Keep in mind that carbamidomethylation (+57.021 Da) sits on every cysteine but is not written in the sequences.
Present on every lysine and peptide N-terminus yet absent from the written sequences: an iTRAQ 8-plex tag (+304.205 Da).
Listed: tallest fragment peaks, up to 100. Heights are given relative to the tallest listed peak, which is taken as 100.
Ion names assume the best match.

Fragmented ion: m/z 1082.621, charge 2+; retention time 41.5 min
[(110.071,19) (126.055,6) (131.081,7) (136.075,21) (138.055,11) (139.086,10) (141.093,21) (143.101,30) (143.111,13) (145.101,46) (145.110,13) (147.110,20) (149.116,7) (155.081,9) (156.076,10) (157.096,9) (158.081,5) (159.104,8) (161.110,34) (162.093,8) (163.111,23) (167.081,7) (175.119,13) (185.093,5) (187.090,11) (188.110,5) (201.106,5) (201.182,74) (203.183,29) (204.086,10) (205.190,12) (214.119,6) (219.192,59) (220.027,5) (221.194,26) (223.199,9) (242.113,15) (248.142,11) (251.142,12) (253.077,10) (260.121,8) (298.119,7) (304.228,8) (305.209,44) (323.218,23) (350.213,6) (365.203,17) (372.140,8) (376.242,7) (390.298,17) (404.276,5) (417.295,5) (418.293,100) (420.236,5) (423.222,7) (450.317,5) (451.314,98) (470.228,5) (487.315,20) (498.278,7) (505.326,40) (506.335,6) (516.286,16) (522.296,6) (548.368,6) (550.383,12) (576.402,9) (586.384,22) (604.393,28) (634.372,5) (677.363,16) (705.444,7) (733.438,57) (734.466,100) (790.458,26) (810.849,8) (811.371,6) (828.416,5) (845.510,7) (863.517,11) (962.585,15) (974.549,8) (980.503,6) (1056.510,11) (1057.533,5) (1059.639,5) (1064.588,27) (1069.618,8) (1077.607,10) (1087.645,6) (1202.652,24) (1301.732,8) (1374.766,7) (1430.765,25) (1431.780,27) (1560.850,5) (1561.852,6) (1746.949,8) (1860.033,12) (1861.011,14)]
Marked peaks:
451.314: y1 +K
550.383: y2 +V
734.466: y4 +PS
863.517: y5 +E
962.585: y6 +V
1077.607: y7 +D
1374.766: y10 +PSI
1431.780: y11 +G
1560.850: y12 +E
1746.949: y14 +SV
418.293: b1 +I
505.326: b2 +S
604.393: b3 +V
733.438: b4 +E
790.458: b5 +G
974.549: b7 +PS
1087.645: b8 +I
1202.652: b9 +D
1301.732: b10 +V
1430.765: b11 +E
845.510: y5-H2O
487.315: b2-H2O
586.384: b3-H2O
1069.618: b8-H2O
390.298: a1
576.402: a3
705.444: a4
1059.639: a8
155.081: int GP
157.096: int PS-CO
167.081: int PS-H2O
185.093: int PS
242.113: int GPS
1561.852: y12 iso1
Proposed peptide: ISVEGPSIDVEPSVK 0.99
Modifications: only the fixed ones | Calculated mass: 2163.2248 Da | Bonds covered: 12 of 14

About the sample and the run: Taxon: Penaeus vannamei. Conditions of this sample: material: hepatopancreas; treatment: white spot syndrome virus infection; time: 12 h post infection. The digestion used trypsin. Tandem mass spectra were obtained on Q Exactive HF.